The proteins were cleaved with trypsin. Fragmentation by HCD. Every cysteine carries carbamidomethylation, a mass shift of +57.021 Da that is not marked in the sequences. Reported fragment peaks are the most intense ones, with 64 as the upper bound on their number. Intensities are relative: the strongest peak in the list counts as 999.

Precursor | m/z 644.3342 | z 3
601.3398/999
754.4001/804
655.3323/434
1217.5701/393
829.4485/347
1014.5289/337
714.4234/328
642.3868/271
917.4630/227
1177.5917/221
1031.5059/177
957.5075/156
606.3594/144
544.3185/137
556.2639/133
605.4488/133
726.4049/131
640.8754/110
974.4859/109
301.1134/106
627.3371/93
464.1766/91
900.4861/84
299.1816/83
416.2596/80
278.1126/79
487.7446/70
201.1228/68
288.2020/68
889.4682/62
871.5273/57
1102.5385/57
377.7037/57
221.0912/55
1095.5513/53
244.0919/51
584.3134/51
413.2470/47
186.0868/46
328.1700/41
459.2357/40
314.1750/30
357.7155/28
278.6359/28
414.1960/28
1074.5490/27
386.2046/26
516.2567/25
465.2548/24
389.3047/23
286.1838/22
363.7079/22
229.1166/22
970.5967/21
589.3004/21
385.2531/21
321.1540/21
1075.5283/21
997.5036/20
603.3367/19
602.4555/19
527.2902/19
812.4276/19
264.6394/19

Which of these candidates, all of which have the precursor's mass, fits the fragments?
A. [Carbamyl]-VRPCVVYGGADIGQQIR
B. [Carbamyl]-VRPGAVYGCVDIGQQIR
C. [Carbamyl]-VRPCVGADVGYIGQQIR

The answer is A, [Carbamyl]-VRPCVVYGGADIGQQIR.

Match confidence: 0.99
Assignments:
186.09: GQ internal
201.12: DI-CO internal
221.09: YG internal
229.12: DI internal
244.09: GAD internal
278.11: YGG internal
278.64: b_4^2+
288.20: y_2
299.18: b_2
301.11: GGAD internal
328.17: b_5^2+
357.72: y_6^2+
377.70: b_6^2+
414.20: DIGQ internal
416.26: y_3
459.24: b_7^2+
487.74: b_8^2+
516.26: b_9^2+
527.29: y_4-NH3
544.32: y_4
556.26: b_4
584.31: y_5-NH3
589.30: y_11^2+
601.34: y_5
627.34: a_5
655.33: b_5
714.42: y_6
726.40: a_6
754.40: b_6
812.43: y_7-NH3
829.45: y_7
889.47: a_7
900.49: y_8
917.46: b_7
957.51: y_9
974.49: b_8
997.50: y_10-NH3
1014.53: y_10
1031.51: b_9
1074.55: a_10
1102.54: b_10
1177.59: y_11
1217.57: b_11